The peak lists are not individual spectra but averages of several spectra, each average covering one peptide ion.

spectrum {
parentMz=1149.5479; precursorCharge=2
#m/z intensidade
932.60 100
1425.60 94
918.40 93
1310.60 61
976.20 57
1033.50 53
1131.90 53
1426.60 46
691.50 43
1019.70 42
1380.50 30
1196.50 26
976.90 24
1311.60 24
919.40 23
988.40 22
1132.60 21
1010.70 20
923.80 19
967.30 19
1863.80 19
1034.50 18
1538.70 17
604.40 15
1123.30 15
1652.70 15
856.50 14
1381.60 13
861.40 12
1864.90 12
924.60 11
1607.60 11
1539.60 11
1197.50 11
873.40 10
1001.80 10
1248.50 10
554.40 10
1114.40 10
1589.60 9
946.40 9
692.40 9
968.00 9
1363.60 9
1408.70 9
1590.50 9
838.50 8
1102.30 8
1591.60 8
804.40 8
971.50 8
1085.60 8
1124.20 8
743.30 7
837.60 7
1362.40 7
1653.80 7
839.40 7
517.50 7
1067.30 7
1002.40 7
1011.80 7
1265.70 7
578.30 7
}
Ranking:
- FLSSPNNIDNYDGGLSSQEIK 0.99
PTMs: none; Elemental formula: C99H152N26O37; Intensity explained: 75%; Bonds covered: 14 of 20; Taxon: Schizosaccharomyces pombe; Order not fixed by the main ion series: F1-L2, P5-N6, S17-K21
Identified fragments:
604.40  y5
691.50  y6
804.40  y7
861.40  y8
918.40  y9
1033.50  y10
1196.50  y11
1310.60  y12
1425.60  y13
1538.70  y14
1652.70  y15
1863.80  y17
932.60  y17++
976.20  y18++
1019.70  y19++
873.40  b8
988.40  b9
1265.70  b11
1380.50  b12
1607.60  b15
743.30  b7-NH3
856.50  b8-NH3
971.50  b9-NH3
1085.60  b10-NH3
1248.50  b11-NH3
1363.60  b12-NH3
1589.60  b15-H2O
692.40  y6 isotope
919.40  y9 isotope
1034.50  y10 isotope
1197.50  y11 isotope
1311.60  y12 isotope
1381.60  b12 isotope
1426.60  y13 isotope
1539.60  y14 isotope
1590.50  b15-H2O isotope
1653.80  y15 isotope
1864.90  y17 isotope

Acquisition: Sample source (organism): Schizosaccharomyces pombe. Acquired with CID fragmentation. Fragment m/z values are accurate only to about 0.5.